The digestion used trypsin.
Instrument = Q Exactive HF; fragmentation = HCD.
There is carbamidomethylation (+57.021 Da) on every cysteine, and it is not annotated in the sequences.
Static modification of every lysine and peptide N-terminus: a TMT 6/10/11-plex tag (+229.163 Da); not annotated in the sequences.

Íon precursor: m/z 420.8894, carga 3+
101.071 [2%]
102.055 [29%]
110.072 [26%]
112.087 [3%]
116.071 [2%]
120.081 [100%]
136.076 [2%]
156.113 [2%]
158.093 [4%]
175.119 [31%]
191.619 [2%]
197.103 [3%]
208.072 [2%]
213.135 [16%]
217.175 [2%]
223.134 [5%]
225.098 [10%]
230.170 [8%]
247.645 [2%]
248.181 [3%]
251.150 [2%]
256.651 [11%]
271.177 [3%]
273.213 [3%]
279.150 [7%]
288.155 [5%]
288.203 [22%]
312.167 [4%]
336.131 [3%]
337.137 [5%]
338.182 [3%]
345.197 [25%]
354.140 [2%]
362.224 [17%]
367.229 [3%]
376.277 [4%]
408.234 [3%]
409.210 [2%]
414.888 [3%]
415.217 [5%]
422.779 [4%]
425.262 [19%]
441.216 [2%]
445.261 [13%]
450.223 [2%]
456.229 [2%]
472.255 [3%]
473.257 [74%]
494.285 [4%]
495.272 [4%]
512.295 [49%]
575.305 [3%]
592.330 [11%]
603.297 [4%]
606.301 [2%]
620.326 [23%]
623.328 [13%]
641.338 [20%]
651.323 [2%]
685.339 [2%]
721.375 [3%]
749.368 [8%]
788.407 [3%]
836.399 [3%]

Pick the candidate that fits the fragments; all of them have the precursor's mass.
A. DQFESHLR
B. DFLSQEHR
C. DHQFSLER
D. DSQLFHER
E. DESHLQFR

A, sequence DQFESHLR. Count of matched b and y ions: 13 for A, 3 for B, 2 for C, 4 for D and 2 for E.

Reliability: very strong, 99%
Peaks accounted for:
101.07: Q immonium
102.06: E immonium
110.07: H immonium
112.09: R-NH3 immonium
120.08: F immonium
158.09: y1-NH3
175.12: y1
197.10: int SH-CO
213.14: y3 2+
225.10: int SH
230.17: whole tag
247.65: y4-H2O 2+
251.15: int HL
256.65: y4 2+
271.18: y2-NH3
288.20: y2
312.17: y5-H2O 2+
336.13: int ESH-H2O
338.18: int SHL
345.20: b1
354.14: int ESH
408.23: y3-NH3
414.89: p-H2O 3+
415.22: p-NH3 3+
425.26: y3
445.26: a2
450.22: y7-NH3 2+
456.23: b2-NH3
473.26: b2
494.29: y4-H2O
495.27: y4-NH3
512.30: y4
592.33: a3
603.30: b3-NH3
620.33: b3
623.33: y5-H2O
641.34: y5
721.38: a4
749.37: b4
788.41: y6
836.40: b5